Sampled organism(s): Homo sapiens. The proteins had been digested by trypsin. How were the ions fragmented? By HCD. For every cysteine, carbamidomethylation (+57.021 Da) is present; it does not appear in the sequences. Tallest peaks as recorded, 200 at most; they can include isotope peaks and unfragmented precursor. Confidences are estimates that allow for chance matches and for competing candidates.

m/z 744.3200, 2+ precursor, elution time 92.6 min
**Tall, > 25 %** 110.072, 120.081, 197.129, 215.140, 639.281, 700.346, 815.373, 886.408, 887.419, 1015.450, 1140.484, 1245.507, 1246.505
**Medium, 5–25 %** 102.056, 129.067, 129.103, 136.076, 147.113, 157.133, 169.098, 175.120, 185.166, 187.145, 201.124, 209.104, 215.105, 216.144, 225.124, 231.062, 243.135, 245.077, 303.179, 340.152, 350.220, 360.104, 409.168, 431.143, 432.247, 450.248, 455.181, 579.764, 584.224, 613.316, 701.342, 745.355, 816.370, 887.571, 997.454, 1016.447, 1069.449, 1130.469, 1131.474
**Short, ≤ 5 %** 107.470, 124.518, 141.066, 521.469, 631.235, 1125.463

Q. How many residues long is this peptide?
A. 12 residues in total.

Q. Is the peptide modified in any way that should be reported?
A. Yes. Modification list: deamidation on N7.

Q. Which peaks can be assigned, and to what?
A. y1 at 175.120, y2 at 303.179, y3 at 450.248, y4 at 613.316, y5 at 700.346, y6 at 815.373, y7 at 886.408, y8 at 1015.450, y9 at 1130.469, y10 at 1245.507, b2 at 243.135, b2-H2O at 225.124, b3-H2O at 340.152, b4-H2O at 455.181, b5-H2O at 584.224, a1 at 102.056, a2 at 215.140, int DD at 231.062, int DE at 245.077, int DDE at 360.104, int DDEA at 431.143, F immonium at 120.081, Y immonium at 136.076, a2 isotope at 216.144, y6 isotope at 816.370, y7 isotope at 887.419, y8 isotope at 1016.447, y9 isotope at 1131.474, y10 isotope at 1246.505

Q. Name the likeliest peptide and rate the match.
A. EIDDEAN(+0.98)SYFQR
Estimated confidence: 99%

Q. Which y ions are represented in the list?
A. y1, y2, y3, y4, y5, y6, y7, y8, y9 and y10.

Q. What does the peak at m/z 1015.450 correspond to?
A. m/z 1015.450: y8, the last 8 residues (EANSYFQR), charge 1+.